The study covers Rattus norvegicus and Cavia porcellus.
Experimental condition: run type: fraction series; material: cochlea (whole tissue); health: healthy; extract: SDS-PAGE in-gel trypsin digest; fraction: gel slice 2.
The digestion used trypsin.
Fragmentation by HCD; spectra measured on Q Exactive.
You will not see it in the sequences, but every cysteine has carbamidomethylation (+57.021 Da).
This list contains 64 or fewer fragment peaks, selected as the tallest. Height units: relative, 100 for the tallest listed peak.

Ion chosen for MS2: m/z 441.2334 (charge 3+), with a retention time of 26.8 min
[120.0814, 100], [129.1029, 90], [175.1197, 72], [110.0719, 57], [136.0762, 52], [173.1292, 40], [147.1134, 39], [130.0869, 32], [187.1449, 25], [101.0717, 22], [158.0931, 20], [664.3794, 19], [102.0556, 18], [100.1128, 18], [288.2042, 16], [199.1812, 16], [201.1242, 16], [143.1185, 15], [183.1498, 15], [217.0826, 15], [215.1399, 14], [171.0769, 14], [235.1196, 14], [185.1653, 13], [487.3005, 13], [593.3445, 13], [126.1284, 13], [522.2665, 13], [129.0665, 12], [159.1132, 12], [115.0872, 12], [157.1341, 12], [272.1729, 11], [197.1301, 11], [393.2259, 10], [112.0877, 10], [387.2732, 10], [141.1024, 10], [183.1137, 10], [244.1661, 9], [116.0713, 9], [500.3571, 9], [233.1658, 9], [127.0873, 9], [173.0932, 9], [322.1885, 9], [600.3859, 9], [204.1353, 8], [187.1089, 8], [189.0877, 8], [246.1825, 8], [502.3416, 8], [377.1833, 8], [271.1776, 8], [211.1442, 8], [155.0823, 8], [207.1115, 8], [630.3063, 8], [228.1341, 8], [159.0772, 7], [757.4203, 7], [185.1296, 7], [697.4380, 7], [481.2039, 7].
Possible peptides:
  KLESGDVAEAFR	90%
PTMs: none | Matched intensity: 23% | Backbone bonds with an ion: 5 of 11 | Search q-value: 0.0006 | Protein match: Aldehyde oxidase 1 (AOX1, H9TB17) | Position in protein: 716-727 | Organism: Cavia porcellus | Precursor neutral mass: 1320.678 Da | Stretches of unproven order: K1-D6, V7-A8
Annotation: 120.0814 is F immonium; 175.1197 is y1+; 158.0931 is y1-NH3+; 102.0556 is E immonium; 522.2665 is y4+; 393.2259 is y3+; 112.0877 is R-NH3 immonium; 322.1885 is y2+; 630.3063 is b6+